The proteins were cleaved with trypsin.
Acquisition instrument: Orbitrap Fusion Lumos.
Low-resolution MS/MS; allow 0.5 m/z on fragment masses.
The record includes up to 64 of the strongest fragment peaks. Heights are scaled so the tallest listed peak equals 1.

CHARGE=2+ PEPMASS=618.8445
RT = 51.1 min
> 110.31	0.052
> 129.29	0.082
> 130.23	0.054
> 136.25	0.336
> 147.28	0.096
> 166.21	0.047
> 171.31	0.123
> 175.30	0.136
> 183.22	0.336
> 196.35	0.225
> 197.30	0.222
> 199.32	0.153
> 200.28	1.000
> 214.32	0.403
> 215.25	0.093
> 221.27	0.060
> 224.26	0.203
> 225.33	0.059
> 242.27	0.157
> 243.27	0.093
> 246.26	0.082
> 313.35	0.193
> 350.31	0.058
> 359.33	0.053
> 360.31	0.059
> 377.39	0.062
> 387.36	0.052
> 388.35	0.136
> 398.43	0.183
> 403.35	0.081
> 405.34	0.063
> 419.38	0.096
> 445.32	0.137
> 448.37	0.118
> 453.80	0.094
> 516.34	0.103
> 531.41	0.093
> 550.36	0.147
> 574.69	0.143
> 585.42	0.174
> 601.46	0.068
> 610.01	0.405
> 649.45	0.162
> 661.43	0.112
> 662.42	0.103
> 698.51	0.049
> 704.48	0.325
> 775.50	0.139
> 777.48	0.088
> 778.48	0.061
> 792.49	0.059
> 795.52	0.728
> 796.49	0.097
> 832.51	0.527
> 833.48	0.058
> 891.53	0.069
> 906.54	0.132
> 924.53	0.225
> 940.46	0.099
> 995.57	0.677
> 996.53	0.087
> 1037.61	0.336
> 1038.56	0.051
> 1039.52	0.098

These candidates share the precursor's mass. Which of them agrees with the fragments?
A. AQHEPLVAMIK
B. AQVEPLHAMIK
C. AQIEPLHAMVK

Answer C: AQIEPLHAMVK. How many b and y ions does each candidate match? 5 for A, 6 for B and 12 for C.

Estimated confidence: firm
Explained peaks: 200.28 is b2; 795.52 is y7; 610.01 is parent-18^2; 1037.61 is y9; 183.22 is b2-17; 924.53 is y8; 313.35 is b3; 398.43 is y7^2; 585.42 is y5; 906.54 is y8-18; 448.37 is y4; 796.49 is y7 M+1; 147.28 is y1; 777.48 is y7-18; 246.26 is y2; 377.39 is y3; 360.31 is y3-17; 359.33 is y3-18; 110.31 is immonium H; 1038.56 is y9 M+1; 698.51 is y6